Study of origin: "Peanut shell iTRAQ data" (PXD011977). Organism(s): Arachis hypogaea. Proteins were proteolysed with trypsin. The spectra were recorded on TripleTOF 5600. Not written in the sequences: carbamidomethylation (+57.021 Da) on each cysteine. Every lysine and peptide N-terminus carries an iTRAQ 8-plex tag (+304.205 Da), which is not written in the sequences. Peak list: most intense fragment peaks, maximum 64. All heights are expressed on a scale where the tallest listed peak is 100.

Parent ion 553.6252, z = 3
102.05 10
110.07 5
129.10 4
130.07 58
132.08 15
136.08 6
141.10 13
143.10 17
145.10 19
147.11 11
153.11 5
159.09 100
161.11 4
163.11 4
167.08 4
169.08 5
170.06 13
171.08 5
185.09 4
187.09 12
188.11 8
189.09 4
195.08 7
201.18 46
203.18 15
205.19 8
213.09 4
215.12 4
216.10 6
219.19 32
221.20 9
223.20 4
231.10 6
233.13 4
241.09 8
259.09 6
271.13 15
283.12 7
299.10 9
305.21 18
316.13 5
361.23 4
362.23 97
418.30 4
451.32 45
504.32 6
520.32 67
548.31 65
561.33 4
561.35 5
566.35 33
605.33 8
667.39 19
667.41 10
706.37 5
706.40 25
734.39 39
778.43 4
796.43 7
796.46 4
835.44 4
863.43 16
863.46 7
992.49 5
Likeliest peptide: GWWEETDK (very high)
PTMs: only the fixed ones
Molecular formula: C62[13C]14H111N17[15N]2O22
Intensity explained: 56%
Backbone bonds with an ion: 7 of 7
Stretches of unproven order: none
What each peak is:
102.05 10 imm E
110.07 5 n/a
129.10 4 n/a
130.07 58 n/a
132.08 15 n/a
136.08 6 n/a
141.10 13 n/a
143.10 17 n/a
145.10 19 n/a
147.11 11 n/a
153.11 5 n/a
159.09 100 imm W
161.11 4 n/a
163.11 4 n/a
167.08 4 n/a
169.08 5 n/a
170.06 13 n/a
171.08 5 n/a
185.09 4 n/a
187.09 12 n/a
188.11 8 n/a
189.09 4 n/a
195.08 7 n/a
201.18 46 n/a
203.18 15 n/a
205.19 8 n/a
213.09 4 ET-H2O internal
215.12 4 n/a
216.10 6 n/a
219.19 32 n/a
221.20 9 n/a
223.20 4 n/a
231.10 6 ET internal
233.13 4 n/a
241.09 8 n/a
259.09 6 EE internal
271.13 15 n/a
283.12 7 n/a
299.10 9 n/a
305.21 18 cleaved tag
316.13 5 WE internal
361.23 4 n/a
362.23 97 b1
418.30 4 n/a
451.32 45 y1
504.32 6 n/a
520.32 67 a2
548.31 65 b2
561.33 4 n/a
561.35 5 n/a
566.35 33 y2
605.33 8 n/a
667.39 19 y3
667.41 10 n/a
706.37 5 n/a
706.40 25 a3
734.39 39 b3
778.43 4 y4-H2O
796.43 7 y4
796.46 4 n/a
835.44 4 a4
863.43 16 b4
863.46 7 n/a
992.49 5 b5